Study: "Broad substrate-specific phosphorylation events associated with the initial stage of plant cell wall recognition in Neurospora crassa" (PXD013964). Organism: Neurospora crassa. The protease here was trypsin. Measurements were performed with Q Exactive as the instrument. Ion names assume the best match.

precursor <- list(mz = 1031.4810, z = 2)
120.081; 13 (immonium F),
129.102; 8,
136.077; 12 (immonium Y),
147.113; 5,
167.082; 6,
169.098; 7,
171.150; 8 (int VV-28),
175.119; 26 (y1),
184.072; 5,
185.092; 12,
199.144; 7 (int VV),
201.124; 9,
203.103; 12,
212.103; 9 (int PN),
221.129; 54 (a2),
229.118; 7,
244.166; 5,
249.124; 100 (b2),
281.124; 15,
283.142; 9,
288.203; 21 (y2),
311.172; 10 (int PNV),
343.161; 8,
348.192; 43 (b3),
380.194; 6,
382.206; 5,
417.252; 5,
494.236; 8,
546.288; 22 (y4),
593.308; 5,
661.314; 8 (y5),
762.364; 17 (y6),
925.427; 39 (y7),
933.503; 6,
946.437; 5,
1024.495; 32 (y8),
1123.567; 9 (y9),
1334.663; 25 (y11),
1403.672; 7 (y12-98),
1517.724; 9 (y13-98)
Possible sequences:
1) TFVVNS[Phospho]PNVVYTDEEIR: 0.99
Mods: phosphorylation on S6; Molecular formula: C88H137N22O33P; Calculated monoisotopic mass: 2060.9456 Da; Matched intensity: 76%; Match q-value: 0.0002; Precursor neutral mass: 2060.947 Da